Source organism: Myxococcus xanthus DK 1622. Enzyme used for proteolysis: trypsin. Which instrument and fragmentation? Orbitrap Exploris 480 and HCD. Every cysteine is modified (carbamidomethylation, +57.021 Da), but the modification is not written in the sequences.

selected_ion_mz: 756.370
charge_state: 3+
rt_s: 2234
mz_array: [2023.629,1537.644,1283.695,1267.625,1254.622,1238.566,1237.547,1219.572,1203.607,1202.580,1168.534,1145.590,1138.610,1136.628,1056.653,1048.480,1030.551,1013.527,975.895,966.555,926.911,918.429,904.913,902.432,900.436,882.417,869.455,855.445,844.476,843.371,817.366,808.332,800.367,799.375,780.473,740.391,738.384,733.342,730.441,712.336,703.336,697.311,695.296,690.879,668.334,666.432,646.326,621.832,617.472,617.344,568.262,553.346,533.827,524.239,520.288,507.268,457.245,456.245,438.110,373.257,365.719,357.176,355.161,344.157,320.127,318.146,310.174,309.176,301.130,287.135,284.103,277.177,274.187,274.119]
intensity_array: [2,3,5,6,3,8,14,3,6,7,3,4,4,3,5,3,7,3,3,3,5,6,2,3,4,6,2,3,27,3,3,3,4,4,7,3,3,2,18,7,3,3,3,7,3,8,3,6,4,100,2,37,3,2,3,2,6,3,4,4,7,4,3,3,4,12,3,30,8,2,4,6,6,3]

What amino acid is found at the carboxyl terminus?
Arginine, written R.

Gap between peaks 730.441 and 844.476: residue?
Observed difference: 114.035. Matching residue: asparagine (N). Residue mass: 114.043.

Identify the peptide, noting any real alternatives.
  LAGNTSWSTFGDWNLPM[+15.9949]VVR (prob. 99%)

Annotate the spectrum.
617.344 y5, 553.346 y5-CH4SO, 309.176 y5++, 844.476 y7, 730.441 y6, 1237.547 b12, 301.130 internal WN, 666.432 y6-CH4SO, 1202.580 y10, 1030.551 y8, 365.719 y6++, 712.336 b7-H2O, 780.473 y7-CH4SO, 274.187 y2, 457.245 b5, 277.177 y5-CH4SO++, 918.429 b9, 1145.590 y9, 800.367 b8-NH3, 373.257 y3, 900.436 b9-H2O, 799.375 b8-H2O, 1048.480 b10-NH3, 274.119 internal SW, 520.288 y4, 1013.527 y8-NH3, 344.157 internal AGNT, 966.555 y8-CH4SO, 1537.644 b14, 507.268 y8-NH3++

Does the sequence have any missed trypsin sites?
There are none.

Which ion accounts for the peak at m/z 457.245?
mz=457.245; ion=b5; description=the first 5 residues (LAGNT), charge 1+

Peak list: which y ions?
y2, y3, y4, y5, y6, y7, y8, y9 and y10.

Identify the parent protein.
2-oxoisovalerate dehydrogenase complex, E1 component, beta subunit (MXAN_4565, Q1D3P0), residues 89 to 108.